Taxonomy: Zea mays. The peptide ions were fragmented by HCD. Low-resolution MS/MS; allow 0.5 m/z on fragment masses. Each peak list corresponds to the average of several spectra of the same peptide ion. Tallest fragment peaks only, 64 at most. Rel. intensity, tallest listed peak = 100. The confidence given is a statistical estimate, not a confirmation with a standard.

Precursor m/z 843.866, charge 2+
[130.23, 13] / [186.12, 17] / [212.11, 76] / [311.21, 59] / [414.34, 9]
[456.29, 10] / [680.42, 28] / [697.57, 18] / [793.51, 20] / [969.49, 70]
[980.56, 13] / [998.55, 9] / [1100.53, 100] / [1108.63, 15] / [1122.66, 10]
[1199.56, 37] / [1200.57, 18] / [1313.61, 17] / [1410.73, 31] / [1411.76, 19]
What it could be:
  FEPNVMC[Carbamidomethyl]EYIDNR [0.99]
Modified residues: carbamidomethylation on C7
Formula: C72H107N19O24S2
Monoisotopic mass: 1685.7178 Da
What each peak is: y(8) = 1100.53, y(7) = 969.49, y(9) = 1199.56, y(11) = 1410.73, y(5) = 680.42, y(11) 13C = 1411.76, y(9) 13C = 1200.57, y(10) = 1313.61